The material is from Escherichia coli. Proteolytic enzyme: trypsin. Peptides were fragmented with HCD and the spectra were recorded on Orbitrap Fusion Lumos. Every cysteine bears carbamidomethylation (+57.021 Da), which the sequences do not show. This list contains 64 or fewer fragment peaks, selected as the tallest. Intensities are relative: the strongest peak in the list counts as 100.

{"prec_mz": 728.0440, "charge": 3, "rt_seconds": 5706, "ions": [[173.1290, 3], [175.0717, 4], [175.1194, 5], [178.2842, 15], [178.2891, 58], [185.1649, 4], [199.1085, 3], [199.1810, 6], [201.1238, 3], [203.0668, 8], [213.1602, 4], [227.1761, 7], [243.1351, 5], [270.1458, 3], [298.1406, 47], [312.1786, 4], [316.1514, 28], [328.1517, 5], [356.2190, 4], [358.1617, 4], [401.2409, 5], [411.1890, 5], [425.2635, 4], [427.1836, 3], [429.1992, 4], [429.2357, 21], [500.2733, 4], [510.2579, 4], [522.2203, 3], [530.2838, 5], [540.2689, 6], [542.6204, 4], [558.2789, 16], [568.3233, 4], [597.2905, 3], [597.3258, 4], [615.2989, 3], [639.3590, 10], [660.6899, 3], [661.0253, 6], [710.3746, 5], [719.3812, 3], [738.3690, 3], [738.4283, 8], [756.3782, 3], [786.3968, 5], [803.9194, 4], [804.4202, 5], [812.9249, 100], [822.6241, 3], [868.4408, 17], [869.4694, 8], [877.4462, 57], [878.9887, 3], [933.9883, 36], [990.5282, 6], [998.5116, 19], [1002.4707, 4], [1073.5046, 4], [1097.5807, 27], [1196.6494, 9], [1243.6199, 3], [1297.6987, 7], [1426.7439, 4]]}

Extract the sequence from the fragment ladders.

Charge 3+ and m/z 728.0440 put the neutral mass of the precursor at 2181.110 Da.

Series: y; read from: C-terminus; start: water plus a proton (19.018):
y1 175.1194: +156.1016 = R
y2 312.1786: +137.0592 = H
y3 425.2635: +113.0849 = L/I
y4 568.3233: +143.0598 = E(+14.02)
y5 639.3590: +71.0357 = A
y6 738.4283: +99.0693 = V
y7 869.4694: +131.0411 = M
y8 998.5116: +129.0422 = E
y9 1097.5807: +99.0691 = V
y10 1196.6494: +99.0687 = V
y11 1297.6987: +101.0493 = T
y12 1426.7439: +129.0452 = E
Whole peptide (MH+) minus the last y ion: 755.37 = unidentified residues

In the b series, reading runs from the N-terminus and begins at a proton (1.007):
b2 203.0668: +202.0595 = perhaps A + M, or D + S (order unknown)
b3 316.1514: +113.0846 = L/I
b4 429.2357: +113.0843 = L/I
b5 558.2789: +129.0432 = E
b7 756.3782: +198.0993 = perhaps P + T (order unknown)

The steps fix [202.0595]LLE[198.0993]ETVVEMVAE(+14.02)LHR, where a mass stands for residues that they leave open. L is written for L/I.

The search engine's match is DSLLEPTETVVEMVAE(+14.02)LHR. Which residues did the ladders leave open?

The gap of 202.0595 is DS, calculated 202.059.
The gap of 198.0993 is PT, calculated 198.100.
Peptide mass: 2181.099 Da (calculated).

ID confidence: highly likely
Labelled peaks: 173.1290: internal SL-CO; 175.0717: a2; 175.1194: y1; 199.1085: internal PT; 199.1810: internal LL-CO; 201.1238: internal SL; 203.0668: b2; 227.1761: internal LL; 243.1351: internal LE; 298.1406: b3-H2O; 312.1786: y2; 316.1514: b3; 328.1517: internal EPT; 356.2190: internal LLE; 401.2409: a4; 425.2635: y3; 429.1992: internal PTET; 429.2357: b4; 530.2838: a5; 540.2689: b5-H2O; 558.2789: b5; 568.3233: y4; 639.3590: y5; 660.6899: y17+++; 661.0253: y17+++ isotope; 738.3690: b7-H2O; 738.4283: y6; 756.3782: b7; 803.9194: y14-H2O++; 804.4202: y14-H2O++ isotope; 812.9249: y14++; 868.4408: y15-H2O++; 869.4694: y7; 877.4462: y15++; 933.9883: y16++; 990.5282: y17++; 998.5116: y8; 1097.5807: y9; 1196.6494: y10; 1297.6987: y11; 1426.7439: y12